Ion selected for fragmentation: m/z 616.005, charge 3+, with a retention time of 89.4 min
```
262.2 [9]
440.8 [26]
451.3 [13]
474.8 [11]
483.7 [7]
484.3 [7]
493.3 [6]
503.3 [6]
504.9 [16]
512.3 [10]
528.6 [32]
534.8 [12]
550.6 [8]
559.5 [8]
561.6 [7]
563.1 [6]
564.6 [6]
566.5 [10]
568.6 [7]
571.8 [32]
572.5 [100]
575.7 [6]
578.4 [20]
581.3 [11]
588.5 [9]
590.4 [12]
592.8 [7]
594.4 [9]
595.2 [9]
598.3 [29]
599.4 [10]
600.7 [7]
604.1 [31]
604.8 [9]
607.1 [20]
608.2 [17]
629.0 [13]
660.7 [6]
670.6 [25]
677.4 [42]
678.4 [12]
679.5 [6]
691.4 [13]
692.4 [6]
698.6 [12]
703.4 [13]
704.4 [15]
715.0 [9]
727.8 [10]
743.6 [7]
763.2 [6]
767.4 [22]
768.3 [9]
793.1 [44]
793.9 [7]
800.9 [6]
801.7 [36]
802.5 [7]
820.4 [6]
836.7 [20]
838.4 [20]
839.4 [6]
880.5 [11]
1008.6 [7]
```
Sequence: [TMTpro]-FSDLLQFTTQVSR
Conf.: 0.99
Chemical formula: C77[13C]7H133N19[15N]2O25
Monoisotopic mass: 1844.9957 Da
Share of listed intensity explained: 28%
Bond coverage: 8 of 12
From protein: WD repeat and FYVE domain-containing protein 3 (WDFY3, Q8IZQ1)
Protein positions: 74-86
Measured neutral mass: 1844.993 Da
Peak labels:
793.1	b11²⁺
670.6	b9-H2O²⁺
767.4	b4
578.4	b7²⁺
838.4	y7
836.7	b12²⁺
504.9	b6²⁺
629.0	b8²⁺
691.4	y6
590.4	y5
880.5	b5
768.3	b4 13C
262.2	y2
743.6	b10²⁺
1008.6	b6
839.4	y7 13C
820.4	y7-H2O
692.4	y6 13C

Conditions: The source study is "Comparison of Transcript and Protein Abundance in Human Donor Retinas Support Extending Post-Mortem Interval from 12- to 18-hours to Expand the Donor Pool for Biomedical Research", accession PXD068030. Taxonomy: Homo sapiens. Proteolysis: trypsin. Recorded with CID fragmentation (instrument: Orbitrap Eclipse). Fragment m/z values are accurate only to about 0.5.